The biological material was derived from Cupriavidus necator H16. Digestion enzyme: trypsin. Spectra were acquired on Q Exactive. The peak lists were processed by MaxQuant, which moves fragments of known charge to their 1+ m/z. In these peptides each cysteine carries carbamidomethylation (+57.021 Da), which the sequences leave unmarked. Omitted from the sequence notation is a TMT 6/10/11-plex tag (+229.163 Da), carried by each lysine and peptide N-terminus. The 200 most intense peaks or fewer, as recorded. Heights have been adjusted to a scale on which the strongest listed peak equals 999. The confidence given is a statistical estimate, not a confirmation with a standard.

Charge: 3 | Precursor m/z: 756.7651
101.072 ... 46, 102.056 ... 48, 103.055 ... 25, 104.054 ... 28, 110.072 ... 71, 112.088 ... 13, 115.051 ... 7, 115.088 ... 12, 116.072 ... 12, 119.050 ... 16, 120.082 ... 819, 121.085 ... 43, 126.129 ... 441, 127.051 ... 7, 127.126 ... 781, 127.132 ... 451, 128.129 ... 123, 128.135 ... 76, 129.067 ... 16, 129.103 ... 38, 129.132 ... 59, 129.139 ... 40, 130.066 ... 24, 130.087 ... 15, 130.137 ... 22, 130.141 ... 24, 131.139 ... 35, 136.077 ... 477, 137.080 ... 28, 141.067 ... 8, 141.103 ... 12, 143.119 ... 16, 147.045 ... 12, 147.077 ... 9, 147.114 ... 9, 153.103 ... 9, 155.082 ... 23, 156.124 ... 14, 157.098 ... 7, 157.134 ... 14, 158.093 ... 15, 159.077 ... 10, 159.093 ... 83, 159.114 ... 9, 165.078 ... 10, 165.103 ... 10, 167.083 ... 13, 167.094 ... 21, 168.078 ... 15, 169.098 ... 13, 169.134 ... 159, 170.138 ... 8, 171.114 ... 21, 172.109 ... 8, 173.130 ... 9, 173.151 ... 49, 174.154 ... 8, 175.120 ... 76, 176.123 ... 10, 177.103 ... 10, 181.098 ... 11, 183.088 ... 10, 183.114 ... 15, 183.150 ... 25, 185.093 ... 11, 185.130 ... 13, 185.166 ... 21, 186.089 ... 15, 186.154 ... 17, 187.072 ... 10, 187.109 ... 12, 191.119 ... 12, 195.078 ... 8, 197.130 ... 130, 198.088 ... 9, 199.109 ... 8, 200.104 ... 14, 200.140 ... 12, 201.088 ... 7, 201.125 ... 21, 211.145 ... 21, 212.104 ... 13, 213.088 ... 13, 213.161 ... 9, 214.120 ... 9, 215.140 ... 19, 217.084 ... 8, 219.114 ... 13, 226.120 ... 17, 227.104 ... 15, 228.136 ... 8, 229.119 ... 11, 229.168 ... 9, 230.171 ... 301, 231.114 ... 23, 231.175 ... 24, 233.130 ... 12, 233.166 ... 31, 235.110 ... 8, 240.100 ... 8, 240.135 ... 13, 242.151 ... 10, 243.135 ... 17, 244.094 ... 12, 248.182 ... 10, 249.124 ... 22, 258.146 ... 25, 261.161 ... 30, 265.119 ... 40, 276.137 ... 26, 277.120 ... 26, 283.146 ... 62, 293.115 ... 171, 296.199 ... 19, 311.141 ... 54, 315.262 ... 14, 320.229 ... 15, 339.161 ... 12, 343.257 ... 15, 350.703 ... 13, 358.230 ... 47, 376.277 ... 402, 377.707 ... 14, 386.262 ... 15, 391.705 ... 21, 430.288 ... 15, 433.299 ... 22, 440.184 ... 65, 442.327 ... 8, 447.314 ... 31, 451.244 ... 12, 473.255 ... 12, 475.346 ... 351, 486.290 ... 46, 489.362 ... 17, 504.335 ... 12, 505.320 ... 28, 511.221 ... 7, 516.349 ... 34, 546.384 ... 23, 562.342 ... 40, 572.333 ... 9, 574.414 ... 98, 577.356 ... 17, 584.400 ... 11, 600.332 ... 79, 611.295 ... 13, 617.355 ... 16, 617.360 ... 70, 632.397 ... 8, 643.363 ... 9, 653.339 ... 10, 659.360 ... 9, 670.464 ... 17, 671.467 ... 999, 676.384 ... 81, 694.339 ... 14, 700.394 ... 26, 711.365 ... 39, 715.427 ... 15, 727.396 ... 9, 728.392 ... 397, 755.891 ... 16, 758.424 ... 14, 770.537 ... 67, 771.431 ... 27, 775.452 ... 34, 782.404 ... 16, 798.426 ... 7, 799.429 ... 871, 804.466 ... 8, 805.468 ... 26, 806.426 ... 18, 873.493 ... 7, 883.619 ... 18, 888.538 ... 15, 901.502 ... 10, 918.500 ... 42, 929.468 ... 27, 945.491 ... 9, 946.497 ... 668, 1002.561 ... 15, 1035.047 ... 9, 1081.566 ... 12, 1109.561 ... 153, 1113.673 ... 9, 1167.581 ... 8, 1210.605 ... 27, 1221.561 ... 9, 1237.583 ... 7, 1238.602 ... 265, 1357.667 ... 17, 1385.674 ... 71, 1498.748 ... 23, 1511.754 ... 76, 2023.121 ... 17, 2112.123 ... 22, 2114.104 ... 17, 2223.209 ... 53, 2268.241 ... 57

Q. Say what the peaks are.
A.
mz,ion
101.072,imm(Q)
102.056,imm(E)
120.082,imm(F)
121.085,imm(F) isotope
126.129,tag reporter
127.126,tag reporter
127.132,tag reporter
128.129,tag reporter
128.135,tag reporter
129.132,tag reporter
129.139,tag reporter
130.137,tag reporter
130.141,tag reporter
131.139,tag reporter
136.077,imm(Y)
137.080,imm(Y) isotope
169.134,int(VP-CO)
170.138,int(VP-CO) isotope
172.109,int(QA-CO)
185.166,int(LV-CO)
191.119,int(AF-CO)
197.130,int(VP)
200.104,int(QA)
213.161,int(LV)
219.114,int(AF)
230.171,tag ion
231.175,tag ion isotope
233.166,int(FL-CO)
249.124,int(EF-CO)
261.161,int(FL)
265.119,int(YE-CO)
277.120,int(EF)
283.146,int(FY-CO)
293.115,int(YE)
296.199,int(VPV)
311.141,int(FY)
358.230,b1
376.277,y1
440.184,int(FYE)
475.346,y2
486.290,b2
511.221,int(AFYE)
572.333,a3
574.414,y3
600.332,b3
671.467,y4
700.394,a4
711.365,b4-NH3
728.392,b4
770.537,y5
771.431,a5
782.404,b5-NH3
799.429,b5
883.619,y6
918.500,a6
929.468,b6-NH3
946.497,b6
1081.566,a7
1109.561,b7
1210.605,a8
1238.602,b8
1385.674,b9
1498.748,b10

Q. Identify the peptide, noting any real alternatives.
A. QQNQAFYEFLVPVVK
P(correct): 99%

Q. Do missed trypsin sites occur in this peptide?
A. No missed sites.

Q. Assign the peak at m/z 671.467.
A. The ion observed at m/z 671.467 is y4. It represents the last 4 residues (PVVK), charge 1+.

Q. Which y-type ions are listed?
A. y1, y2, y3, y4, y5 and y6.

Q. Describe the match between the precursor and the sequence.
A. The error is +0.7 ppm, given a calculated m/z of 756.7646.